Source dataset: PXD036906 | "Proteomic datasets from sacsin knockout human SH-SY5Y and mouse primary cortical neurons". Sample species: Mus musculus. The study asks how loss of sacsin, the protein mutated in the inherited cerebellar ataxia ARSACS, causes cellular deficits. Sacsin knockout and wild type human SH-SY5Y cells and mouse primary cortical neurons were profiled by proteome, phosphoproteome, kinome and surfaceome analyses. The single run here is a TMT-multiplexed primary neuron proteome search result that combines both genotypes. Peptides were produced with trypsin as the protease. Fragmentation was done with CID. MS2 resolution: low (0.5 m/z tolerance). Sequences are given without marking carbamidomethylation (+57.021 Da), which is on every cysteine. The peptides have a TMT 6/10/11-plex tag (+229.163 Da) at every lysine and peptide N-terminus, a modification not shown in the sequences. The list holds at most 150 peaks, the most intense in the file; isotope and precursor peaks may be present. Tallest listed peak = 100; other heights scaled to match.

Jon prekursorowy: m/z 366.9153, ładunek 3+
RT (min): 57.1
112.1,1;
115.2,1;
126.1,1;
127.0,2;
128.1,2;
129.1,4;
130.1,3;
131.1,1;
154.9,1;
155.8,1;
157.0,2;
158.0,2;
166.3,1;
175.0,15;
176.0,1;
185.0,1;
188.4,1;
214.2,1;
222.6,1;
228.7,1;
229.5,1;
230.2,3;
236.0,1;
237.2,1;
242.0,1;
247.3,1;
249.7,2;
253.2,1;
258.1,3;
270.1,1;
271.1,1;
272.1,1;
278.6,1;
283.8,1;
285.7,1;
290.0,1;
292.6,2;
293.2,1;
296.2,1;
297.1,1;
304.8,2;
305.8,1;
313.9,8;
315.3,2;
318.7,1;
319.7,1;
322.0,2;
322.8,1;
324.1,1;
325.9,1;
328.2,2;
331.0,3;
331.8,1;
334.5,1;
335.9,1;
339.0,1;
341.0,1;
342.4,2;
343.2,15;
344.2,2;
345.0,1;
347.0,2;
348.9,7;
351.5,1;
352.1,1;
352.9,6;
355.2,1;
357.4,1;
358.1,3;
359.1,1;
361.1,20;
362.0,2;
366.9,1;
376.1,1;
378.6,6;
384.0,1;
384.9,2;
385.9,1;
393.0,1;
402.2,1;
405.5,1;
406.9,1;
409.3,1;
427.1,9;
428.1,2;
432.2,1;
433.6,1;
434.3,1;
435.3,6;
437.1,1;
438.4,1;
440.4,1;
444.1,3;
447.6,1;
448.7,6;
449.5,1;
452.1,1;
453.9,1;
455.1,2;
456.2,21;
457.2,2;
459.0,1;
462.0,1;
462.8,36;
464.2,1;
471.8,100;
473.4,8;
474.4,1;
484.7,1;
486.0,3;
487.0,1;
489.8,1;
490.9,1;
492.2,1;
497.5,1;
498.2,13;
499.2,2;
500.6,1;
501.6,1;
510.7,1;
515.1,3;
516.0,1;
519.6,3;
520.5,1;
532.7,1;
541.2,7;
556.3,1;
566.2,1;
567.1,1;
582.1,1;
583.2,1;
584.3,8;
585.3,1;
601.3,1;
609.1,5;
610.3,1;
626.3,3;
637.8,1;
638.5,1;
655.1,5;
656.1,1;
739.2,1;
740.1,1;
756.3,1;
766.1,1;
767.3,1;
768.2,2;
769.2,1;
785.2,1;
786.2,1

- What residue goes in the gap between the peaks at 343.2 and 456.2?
  The difference is 113.0, which corresponds to leucine or isoleucine (L/I), residue mass 113.1.

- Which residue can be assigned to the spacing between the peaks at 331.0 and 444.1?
  A residue mass of 113.1, that of leucine or isoleucine (L/I), matches the observed gap of 113.1.

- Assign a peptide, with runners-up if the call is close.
  ILQALRR
Assignment confidence: 98%
Competing matches: none found

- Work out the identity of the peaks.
  y1 (175.0) | y4++ (258.1) | y2 (331.0) | b1 (343.2) | precursor-H2O+++ (361.1) | y6++ (378.6) | y3-NH3 (427.1) | y3-NH3 isotope (428.1) | y3 (444.1) | b2 (456.2) | b2 isotope (457.2) | b6++ (462.8) | y4-NH3 (498.2) | y4-NH3 isotope (499.2) | b3 (584.3) | b3 isotope (585.3) | y5-NH3 (626.3)

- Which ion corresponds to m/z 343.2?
  The peak at m/z 343.2 is b1: the first residue (I), charge 1+.

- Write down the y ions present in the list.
  y1, y2, y3, y4 and y6.

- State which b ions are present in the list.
  b1, b2, b3 and b6.